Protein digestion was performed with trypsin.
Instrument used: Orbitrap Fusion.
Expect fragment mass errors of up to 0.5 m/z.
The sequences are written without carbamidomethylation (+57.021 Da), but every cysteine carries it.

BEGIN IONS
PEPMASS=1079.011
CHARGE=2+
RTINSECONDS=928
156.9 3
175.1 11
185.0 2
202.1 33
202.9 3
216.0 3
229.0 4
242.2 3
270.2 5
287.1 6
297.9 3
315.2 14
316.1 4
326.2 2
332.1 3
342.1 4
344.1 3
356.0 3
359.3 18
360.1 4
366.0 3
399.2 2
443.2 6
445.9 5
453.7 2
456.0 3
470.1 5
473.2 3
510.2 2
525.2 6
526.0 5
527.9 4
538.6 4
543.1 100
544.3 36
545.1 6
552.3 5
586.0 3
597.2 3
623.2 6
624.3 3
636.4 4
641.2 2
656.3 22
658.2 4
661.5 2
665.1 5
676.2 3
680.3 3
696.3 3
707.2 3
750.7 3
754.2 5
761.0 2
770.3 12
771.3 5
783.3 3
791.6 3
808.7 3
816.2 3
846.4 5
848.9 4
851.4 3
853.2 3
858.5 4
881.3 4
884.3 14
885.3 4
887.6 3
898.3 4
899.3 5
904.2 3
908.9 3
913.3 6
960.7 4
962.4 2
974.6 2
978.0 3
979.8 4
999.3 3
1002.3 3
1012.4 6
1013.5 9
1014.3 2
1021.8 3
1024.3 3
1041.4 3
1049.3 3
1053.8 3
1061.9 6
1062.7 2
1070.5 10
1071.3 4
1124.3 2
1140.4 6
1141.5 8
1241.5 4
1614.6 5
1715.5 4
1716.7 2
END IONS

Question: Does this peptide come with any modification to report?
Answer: None.

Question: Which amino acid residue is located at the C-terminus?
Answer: Arginine, symbol R.

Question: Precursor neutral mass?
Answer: M = (m/z − 1.00728) × 2 = 2156.007 Da.

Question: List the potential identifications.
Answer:
- SNIQTNEETQQNNLPSPSR - confident

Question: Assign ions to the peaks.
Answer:
175.1,y(1)
185.0,b(2)-NH3
202.1,b(2)
287.1,a(3)
297.9,b(3)-NH3
315.2,b(3)
342.1,y(3)-NH3
359.3,y(3)
360.1,y(3) iso1
443.2,b(4)
525.2,y(5)-H2O
543.1,y(5)
641.2,b(6)-NH3
656.3,y(6)
658.2,b(6)
770.3,y(7) or b(7)-NH3
884.3,y(8)
885.3,y(8) iso1
898.3,b(8)-H2O
899.3,b(8)-NH3
999.3,b(9)-H2O
1012.4,y(9)
1140.4,y(10)
1241.5,y(11)
1614.6,b(14)

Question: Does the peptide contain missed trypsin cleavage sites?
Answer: No.

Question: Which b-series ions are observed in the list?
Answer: b2, b3, b4, b6 and b14.

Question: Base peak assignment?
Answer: Assignment for m/z 543.1: y(5), i.e. the last 5 residues (PSPSR), charge 1+.